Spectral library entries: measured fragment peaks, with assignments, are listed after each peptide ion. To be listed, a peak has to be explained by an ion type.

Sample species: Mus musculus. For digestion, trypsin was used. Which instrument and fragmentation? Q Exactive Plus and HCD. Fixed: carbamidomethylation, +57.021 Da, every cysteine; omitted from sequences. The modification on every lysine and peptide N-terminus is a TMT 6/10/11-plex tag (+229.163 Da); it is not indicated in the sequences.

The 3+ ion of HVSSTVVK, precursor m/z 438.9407
110.071	2	imm H
173.128	9	int TV-CO
184.118	7	b1++
187.107	2	int VS
201.123	2	int TV
230.169	38	intact tag
233.651	12	b2++
268.162	16	b3-H2O++
277.167	40	b3++
311.677	14	b4-H2O++
320.683	10	b4++
339.233	11	a1
359.247	2	y1-NH3
362.201	14	b5-H2O++
367.227	74	b1
371.204	3	b5++
376.274	81	y1
466.296	30	b2
475.342	100	y2
535.319	5	b3-H2O
553.326	19	b3
574.409	17	y3
612.365	1	a4
622.347	11	b4-H2O
640.358	13	b4
675.457	4	y4
713.412	6	a5
723.394	18	b5-H2O
741.405	10	b5
Match confidence: firm, 99%

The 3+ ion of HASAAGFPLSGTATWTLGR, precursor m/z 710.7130
110.071	5	imm H
120.081	100	imm F
158.092	7	y1-NH3
159.091	7	imm W
175.118	18	y1
183.149	61	int PL-CO
201.123	4	int LS
211.143	22	int PL
215.113	6	y2-NH3
230.169	35	intact tag
232.140	12	y2
254.146	10	b3-H2O++
263.152	18	b3++
280.164	7	int PLS-H2O
288.133	4	int TW
289.665	17	b4-H2O++
298.175	14	int PLS
298.670	27	b4++
325.183	4	b5-H2O++
334.188	20	b5++
339.233	6	a1
345.223	8	y3
362.699	50	b6++
367.228	27	b1
410.270	4	a2
436.233	10	b7++
438.264	20	b2
446.270	12	y4
484.759	7	b8++
507.286	4	b3-H2O
525.296	22	b3
568.339	6	a4
578.323	7	b4-H2O
596.333	22	b4
621.333	4	y12-H2O++
632.350	14	y5
667.369	26	b5
696.396	4	a6
724.391	84	b6
733.395	17	y6
804.432	12	y7
843.463	33	a7
871.458	47	b7
905.480	7	y8
962.500	25	y9
1031.522	9	y10-H2O
1049.532	44	y10
1162.616	11	y11
1259.671	16	y12
1260.673	17	y12 M+1
Match confidence: firm, 99%